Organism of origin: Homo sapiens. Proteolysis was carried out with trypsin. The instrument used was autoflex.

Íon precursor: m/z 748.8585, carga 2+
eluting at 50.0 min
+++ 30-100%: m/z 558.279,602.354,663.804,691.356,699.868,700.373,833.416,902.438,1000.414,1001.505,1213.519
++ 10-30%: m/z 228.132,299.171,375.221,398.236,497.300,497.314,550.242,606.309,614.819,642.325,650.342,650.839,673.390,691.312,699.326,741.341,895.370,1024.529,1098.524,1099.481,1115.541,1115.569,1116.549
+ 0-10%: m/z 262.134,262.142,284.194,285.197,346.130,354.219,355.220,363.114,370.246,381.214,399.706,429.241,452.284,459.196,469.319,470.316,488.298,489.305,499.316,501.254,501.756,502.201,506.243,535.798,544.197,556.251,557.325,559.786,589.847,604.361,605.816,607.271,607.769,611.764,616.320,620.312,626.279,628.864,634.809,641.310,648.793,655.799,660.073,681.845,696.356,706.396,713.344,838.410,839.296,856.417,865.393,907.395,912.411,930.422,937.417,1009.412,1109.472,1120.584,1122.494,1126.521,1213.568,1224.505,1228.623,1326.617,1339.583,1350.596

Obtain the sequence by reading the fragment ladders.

The precursor's neutral mass is 1495.702 Da, given m/z 748.8585 and charge 2+.

y ladder from the C-terminus, baseline water + proton = 19.018:
y2 262.142: +243.124 = possibly D + K, or R + S (order not shown)
y3 375.221: +113.079 = L/I
y4 488.298: +113.077 = L/I
y5 602.354: +114.056 = N
y6 673.390: +71.036 = A
y7 833.416: +160.026 = C(+57.02)
y8 1000.414: +166.998 = S(+79.97)
y9 1099.481: +99.067 = V
y10 1213.519: +114.038 = N
y11 1326.617: +113.098 = L/I
Difference between MH+ and the last y ion: 170.09 = possibly A + V, or G + L/I (order not shown)

Series: b; read from: N-terminus; start: a proton (1.007):
b 284.194: +283.187 = a gap of unknown composition
b 398.236: +114.042 = N
b 497.314: +99.078 = V
b 895.370: +398.056 = a gap of unknown composition
b 1009.412: +114.042 = N
b 1122.494: +113.082 = L/I
b 1350.596: +228.102 = possibly D + L/I, or E + V, or M + P, or N + N (order not shown)
Step from the final b ion to the whole peptide (MH+ - H2O): 128.10 = K

Joining the ladders at b 1350.596 and y 262.142: 115.02 = D

These singly charged ions give only part of the sequence: [gap 170.09]LNVS[Phospho]C[Carbamidomethyl]ANLLDK. Mass does not tell L from I, so L stands for either.

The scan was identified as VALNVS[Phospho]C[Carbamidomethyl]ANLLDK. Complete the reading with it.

Gap 170.09 -> VA (170.106)
The peptide's calculated mass is 1495.711 Da.

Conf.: very high
Explained peaks: int(LN) at 228.132 | y2 at 262.142 | b3 at 284.194 | int(ALN) at 299.171 | a4 at 370.246 | y3 at 375.221 | b4-NH3 at 381.214 | b4 at 398.236 | int(C[Carbamidomethyl]ANL) at 459.196 | y4 at 488.298 | b5 at 497.314 | y9-H3PO4++ at 501.254 | y9++ at 550.242 | y10-H3PO4++ at 558.279 | y5 at 602.354 | y10++ at 607.271 | y10++ M+1 at 607.769 | y11-H3PO4++ at 614.819 | y12-H3PO4++ at 650.342 | y12-H3PO4++ M+1 at 650.839 | y11++ at 663.804 | y6 at 673.390 | y12++ at 699.326 | precursor-H3PO4++ at 699.868 | precursor-H3PO4++ M+1 at 700.373 | y7 at 833.416 | b8 at 895.370 | y8-H3PO4 at 902.438 | y8 at 1000.414 | y9-H3PO4 at 1001.505 | b9 at 1009.412 | b10-H3PO4 at 1024.529 | y9 at 1099.481 | y10-H3PO4 at 1115.541 | b10 at 1122.494 | y10 at 1213.519 | y11-H3PO4 at 1228.623 | y11 at 1326.617 | b12 at 1350.596